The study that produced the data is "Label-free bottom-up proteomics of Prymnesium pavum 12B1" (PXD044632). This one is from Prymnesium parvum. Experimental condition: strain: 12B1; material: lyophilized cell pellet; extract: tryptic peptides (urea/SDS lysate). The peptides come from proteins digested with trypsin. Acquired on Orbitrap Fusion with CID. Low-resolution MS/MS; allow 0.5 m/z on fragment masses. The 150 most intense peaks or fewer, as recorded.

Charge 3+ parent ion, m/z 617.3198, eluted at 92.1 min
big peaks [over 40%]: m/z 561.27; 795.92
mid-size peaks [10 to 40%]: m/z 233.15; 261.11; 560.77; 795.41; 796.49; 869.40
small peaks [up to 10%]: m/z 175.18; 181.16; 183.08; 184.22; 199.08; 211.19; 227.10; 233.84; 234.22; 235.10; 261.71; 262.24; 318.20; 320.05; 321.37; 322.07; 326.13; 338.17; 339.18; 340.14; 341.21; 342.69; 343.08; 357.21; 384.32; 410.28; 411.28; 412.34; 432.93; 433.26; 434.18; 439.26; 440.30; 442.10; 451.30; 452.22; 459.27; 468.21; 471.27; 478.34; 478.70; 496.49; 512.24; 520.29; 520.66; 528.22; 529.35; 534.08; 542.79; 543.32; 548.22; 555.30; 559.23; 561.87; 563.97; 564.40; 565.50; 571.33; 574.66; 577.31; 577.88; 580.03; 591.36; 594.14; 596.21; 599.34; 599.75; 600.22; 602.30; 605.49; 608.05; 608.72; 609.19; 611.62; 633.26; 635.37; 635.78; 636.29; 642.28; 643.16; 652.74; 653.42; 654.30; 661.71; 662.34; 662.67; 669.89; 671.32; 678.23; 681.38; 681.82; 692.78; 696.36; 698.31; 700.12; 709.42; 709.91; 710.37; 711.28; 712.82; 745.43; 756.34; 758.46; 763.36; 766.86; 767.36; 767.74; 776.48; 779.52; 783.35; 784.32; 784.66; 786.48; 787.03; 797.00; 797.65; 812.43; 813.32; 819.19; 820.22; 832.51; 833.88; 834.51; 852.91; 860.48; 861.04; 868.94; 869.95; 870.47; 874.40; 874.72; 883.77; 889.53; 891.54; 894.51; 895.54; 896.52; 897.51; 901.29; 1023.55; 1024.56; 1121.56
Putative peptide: IFGDGYLESALRPAANR, 99%
PTMs: none; Theoretical neutral mass: 1848.9482 Da; Precursor mass error: -5.8 ppm; Intensity explained: 21%; Backbone bonds with an ion: 7 of 16; Source protein: PH domain-containing protein (AB1Y20_004826, A0AB34IZV7); Residues the ladder does not order: G5-Y6, L7-E8, S9-R12, P13-R17
Peaks accounted for:
mz,ion
795.41,y15++
233.15,a2
869.40,y16++
261.11,b2
895.54,b8
635.37,b6-H2O
709.42,y13++
433.26,b4
528.22,y5
478.34,y9++
318.20,b3
653.42,b6
896.52,b8 isotope
434.18,b4 isotope